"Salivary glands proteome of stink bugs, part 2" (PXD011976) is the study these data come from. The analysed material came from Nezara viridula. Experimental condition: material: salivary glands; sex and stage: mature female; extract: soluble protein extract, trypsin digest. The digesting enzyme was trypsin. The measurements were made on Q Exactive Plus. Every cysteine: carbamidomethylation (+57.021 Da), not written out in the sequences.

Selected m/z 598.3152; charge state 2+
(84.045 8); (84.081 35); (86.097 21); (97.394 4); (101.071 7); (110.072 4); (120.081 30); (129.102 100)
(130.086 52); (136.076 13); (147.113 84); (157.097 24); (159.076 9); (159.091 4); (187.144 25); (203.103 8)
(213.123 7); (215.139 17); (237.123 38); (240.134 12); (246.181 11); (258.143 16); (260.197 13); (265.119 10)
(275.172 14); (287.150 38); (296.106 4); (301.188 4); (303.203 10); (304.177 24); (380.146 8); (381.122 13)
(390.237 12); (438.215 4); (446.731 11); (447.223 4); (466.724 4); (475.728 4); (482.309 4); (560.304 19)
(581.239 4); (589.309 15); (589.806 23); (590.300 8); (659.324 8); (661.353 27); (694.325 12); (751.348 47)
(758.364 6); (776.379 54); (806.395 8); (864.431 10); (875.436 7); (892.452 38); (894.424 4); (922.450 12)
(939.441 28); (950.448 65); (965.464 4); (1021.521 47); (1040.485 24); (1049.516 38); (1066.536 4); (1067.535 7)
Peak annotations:
147.11 y1+
246.18 y2+
303.20 y3+
390.24 y4+
892.45 y9+
446.73 y9++
304.18 b2+
659.32 b6+
806.40 b7+
950.45 b9+
475.73 b9++
1049.52 b10+
129.10 y1-H2O+
130.09 y1-NH3+
287.15 b2-NH3+
438.22 b8-H2O++
466.72 b9-H2O++
922.45 a9+
1021.52 a10+
589.31 p-H2O++
589.81 p-NH3++
84.08 immonium K-NH3
120.08 immonium F
Best hit: FRPNGSFSGVK [99%]
Calculated mass: 1194.6146 Da
Bonds covered: 6 of 10
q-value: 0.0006
Source protein: Uncharacterized protein (NEZAVI_LOCUS13872, A0A9P0MW20)
Residues: 400-410
Taxon: Nezara viridula
Apparently also in the isolation window: GVTYDTGGADIK/2 at m/z 598.79, with b2+ 157.10, b3+ 258.14, y2+ 260.20, y6+ 560.30, y7+ 661.35, y8+ 776.38, y9+ 939.44, y10+ 1040.49